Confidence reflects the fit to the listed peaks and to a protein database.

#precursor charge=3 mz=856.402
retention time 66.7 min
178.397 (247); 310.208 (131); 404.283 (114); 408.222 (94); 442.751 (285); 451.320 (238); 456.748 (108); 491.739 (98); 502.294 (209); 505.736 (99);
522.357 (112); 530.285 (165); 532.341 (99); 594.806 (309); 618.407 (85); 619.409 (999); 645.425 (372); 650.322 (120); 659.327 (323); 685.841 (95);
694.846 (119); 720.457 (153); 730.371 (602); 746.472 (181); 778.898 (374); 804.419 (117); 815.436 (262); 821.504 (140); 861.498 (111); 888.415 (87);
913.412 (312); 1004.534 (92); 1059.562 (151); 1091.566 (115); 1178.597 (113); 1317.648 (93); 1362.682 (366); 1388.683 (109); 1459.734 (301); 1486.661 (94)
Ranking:
1. [TMTpro]-AGS[Phospho]PFS[Phospho]PPPSSSSLTGEAAISR - 0.90
PTMs: a TMTpro tag on the N-terminus, phosphorylation on S3 and phosphorylation on S6 | Elemental formula: C98[13C]7H170N26[15N]2O42P2 | Calculated mass: 2566.1678 Da | Explained intensity: 32% | Bonds covered: 7 of 21 | Protein's organism: Homo sapiens | Residues the ladder does not order: A1-S6, P9-S10, S13-L14, T15-R22
Peak assignments:
| m/z | ion |
|---|---|
| 730.371 | y15++ |
| 778.898 | y16++ |
| 1362.682 | y14 |
| 913.412 | b6-H3PO4 |
| 1459.734 | y15 |
| 502.294 | b3-H3PO4 |
| 804.419 | y8 |
| 1091.566 | y11 |
| 1178.597 | y12 |
| 1004.534 | y10 |

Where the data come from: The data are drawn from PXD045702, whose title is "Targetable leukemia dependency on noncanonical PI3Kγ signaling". The sample was taken from Homo sapiens. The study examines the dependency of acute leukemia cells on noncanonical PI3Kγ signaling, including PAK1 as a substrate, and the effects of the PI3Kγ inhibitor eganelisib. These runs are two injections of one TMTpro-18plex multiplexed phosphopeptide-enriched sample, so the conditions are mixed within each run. Experimental condition: extract: phosphopeptide enrichment (Fe-NTA). Digestion of the proteins employed trypsin. Peptides were fragmented with HCD and the spectra were recorded on Orbitrap Fusion Lumos.